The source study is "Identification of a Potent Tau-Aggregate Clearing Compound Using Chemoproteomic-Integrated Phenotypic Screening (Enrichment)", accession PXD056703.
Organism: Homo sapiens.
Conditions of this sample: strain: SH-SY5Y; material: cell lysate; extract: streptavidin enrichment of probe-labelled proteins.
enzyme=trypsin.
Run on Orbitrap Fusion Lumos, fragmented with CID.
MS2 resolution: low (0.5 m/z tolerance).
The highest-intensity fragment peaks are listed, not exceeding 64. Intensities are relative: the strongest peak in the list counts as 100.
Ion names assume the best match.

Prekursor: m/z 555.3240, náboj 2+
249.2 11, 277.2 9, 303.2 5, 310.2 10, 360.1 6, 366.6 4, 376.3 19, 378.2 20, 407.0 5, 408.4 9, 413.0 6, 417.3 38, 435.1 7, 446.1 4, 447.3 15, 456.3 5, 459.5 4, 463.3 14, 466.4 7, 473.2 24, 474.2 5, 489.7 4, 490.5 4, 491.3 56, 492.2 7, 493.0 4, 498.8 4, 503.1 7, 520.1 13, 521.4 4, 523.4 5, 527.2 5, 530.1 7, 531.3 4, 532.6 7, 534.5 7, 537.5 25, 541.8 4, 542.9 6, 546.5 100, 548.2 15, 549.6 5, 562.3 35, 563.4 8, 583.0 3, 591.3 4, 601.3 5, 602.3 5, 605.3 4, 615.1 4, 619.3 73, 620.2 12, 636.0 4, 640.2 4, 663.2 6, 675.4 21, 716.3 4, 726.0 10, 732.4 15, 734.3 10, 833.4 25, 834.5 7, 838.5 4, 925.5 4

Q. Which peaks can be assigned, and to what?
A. [(376.3, "y1"), (732.4, "y4"), (833.4, "y5"), (417.3, "y5++"), (498.8, "y6++"), (277.2, "b2"), (378.2, "b3"), (734.3, "b6"), (408.4, "y5-H2O++"), (360.1, "b3-H2O"), (716.3, "b6-H2O"), (249.2, "a2"), (463.3, "a4"), (591.3, "a5"), (473.2, "b4-H2O or y2-H2O"), (491.3, "y2 or b4"), (619.3, "y3 or b5"), (546.5, "precursor-H2O++"), (834.5, "y5 isotope")]

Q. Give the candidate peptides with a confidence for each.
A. LYTLQDK[+229.1629]
Assignment confidence: high, 99%